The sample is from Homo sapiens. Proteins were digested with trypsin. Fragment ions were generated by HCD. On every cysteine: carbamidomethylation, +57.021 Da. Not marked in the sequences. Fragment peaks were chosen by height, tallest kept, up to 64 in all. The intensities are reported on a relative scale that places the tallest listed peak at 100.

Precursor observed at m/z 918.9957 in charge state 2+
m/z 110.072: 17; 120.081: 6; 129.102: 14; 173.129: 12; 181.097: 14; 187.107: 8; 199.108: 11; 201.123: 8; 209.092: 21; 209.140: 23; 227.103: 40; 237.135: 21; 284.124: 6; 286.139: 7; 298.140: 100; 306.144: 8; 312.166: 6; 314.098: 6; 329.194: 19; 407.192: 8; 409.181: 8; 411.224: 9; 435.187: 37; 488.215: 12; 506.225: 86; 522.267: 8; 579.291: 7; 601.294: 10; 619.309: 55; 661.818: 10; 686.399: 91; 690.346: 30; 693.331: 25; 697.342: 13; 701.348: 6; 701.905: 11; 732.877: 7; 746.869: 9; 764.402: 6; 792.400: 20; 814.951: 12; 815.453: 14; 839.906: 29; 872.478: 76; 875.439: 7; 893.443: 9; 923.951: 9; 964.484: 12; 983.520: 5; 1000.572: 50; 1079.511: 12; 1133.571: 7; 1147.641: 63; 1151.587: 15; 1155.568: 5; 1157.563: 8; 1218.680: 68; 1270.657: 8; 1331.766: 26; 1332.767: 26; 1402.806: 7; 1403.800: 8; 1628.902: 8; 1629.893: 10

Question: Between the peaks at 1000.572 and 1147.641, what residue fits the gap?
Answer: The separation is 147.069, consistent with phenylalanine (F) at residue mass 147.068.

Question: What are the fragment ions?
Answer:
329.19 y3
686.40 y6
872.48 y7
1000.57 y8
1147.64 y9
1218.68 y10
1331.77 y11
1402.81 y12
701.91 y12++
1628.90 y14
814.95 y14++
209.09 b2
306.14 b3
435.19 b4
506.23 b5
619.31 b6
690.35 b7
1151.59 b10
312.17 y3-NH3
488.22 b5-H2O
601.29 b6-H2O
1133.57 b10-H2O
181.10 a2
407.19 a4
199.11 int. PE-CO
227.10 int. PE
298.14 int. PEA
411.22 int. PEAL
120.08 immonium F
815.45 y14++ isotope
1332.77 y11 isotope
1403.80 y12 isotope
1629.89 y14 isotope

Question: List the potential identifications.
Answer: (pyro)-QPPEALAFKWPFLGPR (99%)

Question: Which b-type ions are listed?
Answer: b2, b3, b4, b5, b6, b7 and b10.